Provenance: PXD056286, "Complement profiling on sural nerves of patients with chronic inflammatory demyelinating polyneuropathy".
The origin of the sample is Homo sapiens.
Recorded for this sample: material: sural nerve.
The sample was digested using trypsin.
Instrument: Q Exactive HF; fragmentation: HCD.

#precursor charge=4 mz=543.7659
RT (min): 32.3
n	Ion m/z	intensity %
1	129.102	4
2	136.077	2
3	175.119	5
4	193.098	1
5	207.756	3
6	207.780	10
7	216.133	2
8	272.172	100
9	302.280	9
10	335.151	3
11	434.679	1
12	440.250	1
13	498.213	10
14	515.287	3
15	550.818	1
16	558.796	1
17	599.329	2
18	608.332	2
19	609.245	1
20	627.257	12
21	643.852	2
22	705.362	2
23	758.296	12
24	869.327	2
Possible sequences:
1. SKIQKLESDVSAQMEYC[+57.0215]R: 99%
Calculated monoisotopic mass: 2171.0351 Da; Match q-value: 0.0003; Protein match: Fibrinogen beta chain (FGB, P02675); Location: 207-224; Taxon: Homo sapiens; Measured neutral mass: 2171.034 Da; Order not fixed by the main ion series: S1-K2, I3-D9, V10-S11
Labelled peaks: {"136.077": "immonium Y", "175.119": "y1", "216.133": "b2", "335.151": "y2", "434.679": "y6-H2O++", "440.250": "b4-NH3", "498.213": "y3", "515.287": "b9++", "599.329": "b11-H2O++", "608.332": "b11++", "609.245": "y4-H2O", "627.257": "y4", "643.852": "b12++", "758.296": "y5", "869.327": "y6-NH3"}